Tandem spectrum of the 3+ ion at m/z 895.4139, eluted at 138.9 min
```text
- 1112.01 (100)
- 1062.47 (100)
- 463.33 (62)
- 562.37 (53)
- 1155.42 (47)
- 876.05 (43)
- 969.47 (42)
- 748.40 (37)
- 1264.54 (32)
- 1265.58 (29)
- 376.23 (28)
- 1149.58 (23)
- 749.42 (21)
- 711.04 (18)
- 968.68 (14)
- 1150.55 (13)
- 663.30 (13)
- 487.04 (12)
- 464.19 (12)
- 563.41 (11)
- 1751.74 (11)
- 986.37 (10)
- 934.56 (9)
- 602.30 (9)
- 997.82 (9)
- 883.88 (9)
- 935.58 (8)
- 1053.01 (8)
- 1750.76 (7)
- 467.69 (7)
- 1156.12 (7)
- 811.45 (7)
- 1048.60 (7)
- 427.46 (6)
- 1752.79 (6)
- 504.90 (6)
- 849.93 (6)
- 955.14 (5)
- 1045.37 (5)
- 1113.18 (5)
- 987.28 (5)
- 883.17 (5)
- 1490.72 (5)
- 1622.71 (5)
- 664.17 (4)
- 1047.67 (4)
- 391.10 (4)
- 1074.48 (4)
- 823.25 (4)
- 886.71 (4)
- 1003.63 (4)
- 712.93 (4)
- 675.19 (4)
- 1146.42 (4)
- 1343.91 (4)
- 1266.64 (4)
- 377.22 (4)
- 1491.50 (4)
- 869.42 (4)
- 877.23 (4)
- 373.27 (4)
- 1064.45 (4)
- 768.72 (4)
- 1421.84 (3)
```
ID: [TMT6plex]-SC[Carbamidomethyl]SVC[Carbamidomethyl]YYDPEMEWWVSK[TMT6plex] (99%)
Modifications: a TMT 6/10/11-plex tag on the N-terminus, carbamidomethylation on C2, carbamidomethylation on C5 and a TMT 6/10/11-plex tag on K17
Theoretical neutral mass: 2683.2163 Da
Explained intensity: 55%
Bond coverage: 12 of 16
Source protein: Arp2/3 complex 41 kDa subunit (PAPYR_2099, A0ABQ8USK1)
Taxon: Paratrimastix pyriformis
Observed mass: 2683.220 Da
Annotated peaks:
  376.23 y1 +K[TMT6plex]
  463.33 y2 +S
  562.37 y3 +V
  748.40 y4 +W
  934.56 y5 +W
  467.69 y5^2
  711.04 y9^2
  849.93 y11^2 +YD
  663.30 b4
  823.25 b5 +C[Carbamidomethyl]
  986.37 b6 +Y
  1149.58 b7 +Y
  1264.54 b8 +D
  1490.72 b10 +PE
  811.45 b11^2 +M
  1750.76 b12 +E
  876.05 b12^2
  968.68 b13^2 +W
  1155.42 b16^2 +WVS
  377.22 y1 M+1
  464.19 y2 M+1
  563.41 y3 M+1
  664.17 b4 M+1
  749.42 y4 M+1
  987.28 b6 M+1
  1150.55 b7 M+1
  1265.58 b8 M+1

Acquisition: The sample comes from Paratrimastix pyriformis. Protein cleavage by trypsin. The fragmentation method was CID, and the measurements were made on Orbitrap Fusion. Low-resolution MS/MS; allow 0.5 m/z on fragment masses.